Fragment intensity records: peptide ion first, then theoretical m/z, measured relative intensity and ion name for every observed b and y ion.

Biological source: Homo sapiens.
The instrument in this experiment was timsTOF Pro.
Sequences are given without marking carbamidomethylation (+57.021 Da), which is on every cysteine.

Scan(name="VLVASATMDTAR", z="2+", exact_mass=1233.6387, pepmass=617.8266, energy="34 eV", data=[(1135.5776, 341, "y11"), (1022.4935, 999, "y10"), (923.4251, 858, "y9"), (852.3880, 411, "y8"), (765.3560, 611, "y7"), (694.3188, 341, "y6"), (593.2712, 359, "y5"), (470.2973, 306, "b5")])

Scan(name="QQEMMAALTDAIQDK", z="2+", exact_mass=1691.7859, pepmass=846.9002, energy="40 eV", data=[(1436.6760, 252, "y13"), (1307.6334, 351, "y12"), (1303.6021, 318, "b12"), (1190.5181, 302, "b11"), (1176.5929, 280, "y11"), (1045.5524, 538, "y10"), (974.5153, 472, "y9"), (903.4782, 642, "y8"), (903.4063, 198, "b8"), (790.3941, 999, "y7"), (790.3222, 521, "b7"), (719.2851, 511, "b6"), (689.3464, 434, "y6"), (648.2480, 329, "b5"), (574.3195, 445, "y5"), (517.2075, 801, "b4"), (503.2824, 845, "y4"), (390.1983, 555, "y3"), (386.1670, 379, "b3")])

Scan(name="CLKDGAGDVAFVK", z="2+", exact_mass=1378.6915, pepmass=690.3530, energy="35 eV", data=[(987.4564, 225, "b10"), (978.4891, 999, "y10"), (863.4622, 774, "y9"), (817.3509, 725, "b8"), (806.4407, 421, "y8"), (735.4036, 323, "y7"), (563.3552, 852, "y5"), (517.2439, 754, "b4"), (402.2169, 803, "b3")])

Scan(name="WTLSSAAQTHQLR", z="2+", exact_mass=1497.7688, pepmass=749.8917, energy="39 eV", data=[(1312.6968, 751, "y12"), (1211.6492, 999, "y11"), (1098.5651, 231, "y10"), (1011.5330, 421, "y9"), (924.5010, 330, "y8"), (853.4639, 231, "y7"), (782.4268, 735, "y6"), (575.2824, 652, "b5"), (553.3205, 875, "y4")])

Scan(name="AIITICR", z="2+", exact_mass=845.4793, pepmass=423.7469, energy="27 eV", data=[(662.3654, 999, "y5"), (549.2814, 570, "y4"), (448.2337, 555, "y3"), (399.2602, 356, "b4"), (335.1496, 575, "y2"), (298.2125, 622, "b3")])

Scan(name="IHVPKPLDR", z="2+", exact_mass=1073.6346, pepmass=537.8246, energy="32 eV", data=[(961.5578, 460, "y8"), (824.4988, 999, "y7"), (725.4304, 999, "y6"), (628.3777, 236, "y5"), (575.3664, 424, "b5"), (500.2827, 509, "y4"), (350.2187, 848, "b3"), (251.1503, 73, "b2")])

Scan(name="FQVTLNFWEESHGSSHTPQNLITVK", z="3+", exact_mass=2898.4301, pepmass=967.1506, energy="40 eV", data=[(1377.1696, 352, "b24++"), (1312.6588, 584, "y23++"), (1263.1246, 999, "y22++"), (1212.6007, 640, "y21++"), (1156.0587, 605, "y20++"), (1099.0372, 626, "y19++"), (1036.5250, 394, "b8"), (1025.5031, 985, "y18++"), (1013.5990, 471, "y9"), (994.4503, 697, "b17++"), (932.4634, 682, "y17++"), (912.5513, 155, "y8"), (875.3970, 464, "b15++"), (867.9421, 612, "y16++"), (850.4457, 317, "b7"), (803.4208, 345, "y15++"), (759.9048, 619, "y14++"), (703.3774, 345, "b6"), (619.3486, 605, "y11++"), (589.3344, 633, "b5"), (575.8326, 964, "y10++"), (476.2504, 429, "b4"), (375.2027, 668, "b3"), (347.2289, 598, "y3"), (276.1343, 640, "b2")])

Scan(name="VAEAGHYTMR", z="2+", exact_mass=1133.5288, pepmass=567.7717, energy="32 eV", data=[(1035.4677, 319, "y9"), (964.4305, 311, "y8"), (835.3879, 500, "y7"), (764.3508, 729, "y6"), (707.3293, 999, "y5"), (570.2704, 450, "y4"), (565.2729, 90, "b6"), (407.2071, 794, "y3"), (371.1925, 761, "b4")])

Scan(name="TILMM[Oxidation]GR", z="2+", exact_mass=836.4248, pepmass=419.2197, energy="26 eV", data=[(736.3844, 565, "y6"), (623.3004, 999, "y5"), (510.2163, 600, "y4"), (459.2636, 571, "b4"), (379.1758, 345, "y3"), (328.2231, 482, "b3")])

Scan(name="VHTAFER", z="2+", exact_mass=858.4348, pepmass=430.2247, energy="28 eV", data=[(760.3737, 312, "y6"), (623.3148, 999, "y5"), (522.2671, 546, "y4"), (451.2299, 390, "y3"), (338.1823, 190, "b3"), (304.1616, 634, "y2"), (237.1346, 283, "b2")])

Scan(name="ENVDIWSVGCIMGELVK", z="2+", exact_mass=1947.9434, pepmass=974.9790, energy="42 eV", data=[(1491.7698, 201, "y13"), (1378.6858, 772, "y12"), (1273.5881, 193, "b11"), (1192.6064, 823, "y11"), (1105.5745, 252, "y10"), (1006.5060, 680, "y9"), (949.4846, 479, "y8"), (844.3835, 722, "b7"), (789.4539, 529, "y7"), (757.3515, 898, "b6"), (676.3698, 285, "y6"), (571.2722, 764, "b5"), (545.3293, 705, "y5"), (458.1881, 487, "b4"), (359.2653, 999, "y3"), (244.0928, 663, "b2")])

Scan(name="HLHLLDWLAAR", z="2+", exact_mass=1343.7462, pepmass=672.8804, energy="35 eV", data=[(1207.6946, 617, "y10"), (1170.6418, 926, "b10"), (1094.6106, 625, "y9"), (957.5516, 658, "y8"), (844.4676, 999, "y7"), (731.3835, 634, "y6"), (729.4042, 536, "b6"), (616.3566, 739, "y5"), (501.2932, 755, "b4"), (430.2773, 634, "y4"), (388.2092, 763, "b3"), (251.1503, 910, "b2")])